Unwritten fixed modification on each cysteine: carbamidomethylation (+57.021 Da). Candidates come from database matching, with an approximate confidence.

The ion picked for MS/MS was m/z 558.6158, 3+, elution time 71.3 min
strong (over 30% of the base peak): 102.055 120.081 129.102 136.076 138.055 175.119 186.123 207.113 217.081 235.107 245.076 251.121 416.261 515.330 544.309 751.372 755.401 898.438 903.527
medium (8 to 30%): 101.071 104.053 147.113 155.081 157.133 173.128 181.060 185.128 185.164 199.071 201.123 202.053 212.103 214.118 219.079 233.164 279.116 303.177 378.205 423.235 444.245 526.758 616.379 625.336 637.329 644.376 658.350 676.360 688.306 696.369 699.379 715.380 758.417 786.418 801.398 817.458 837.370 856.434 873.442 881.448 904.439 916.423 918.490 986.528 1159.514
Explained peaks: 101.071 (immonium Q), 102.055 (immonium E), 175.119 (y(1)), 217.081 (a(2)), 245.076 (b(2)), 279.116 (b(5)-H2O++), 303.177 (y(2)), 416.261 (y(3)), 444.245 (int. SDKL), 515.330 (y(4)), 644.376 (y(5)), 688.306 (b(6)), 715.380 (y(12)++), 758.417 (y(6)), 801.398 (b(7)), 873.442 (y(7)), 916.423 (b(8)), 986.528 (y(8)), 1159.514 (b(10))
Sequence: DESDKLIDNEVIQR
Assignment confidence: confident
Elemental formula: C69H116N20O28 | Share of listed intensity explained: 35% | Cleavages seen: 9 of 13 | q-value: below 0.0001 | Neutral mass: 1672.826 Da | Order not fixed by the main ion series: D1-E2, S3-L6
Another precursor seems to contribute: YAANAFLAM(ox)K (2+), giving 147.113 (y(1)), 235.107 (b(2)), 625.336 (y(5)), 696.369 (y(6)), 751.372 (b(7)), 881.448 (y(8))

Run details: The protease used was trypsin. These are HCD spectra acquired on Orbitrap Exploris 480.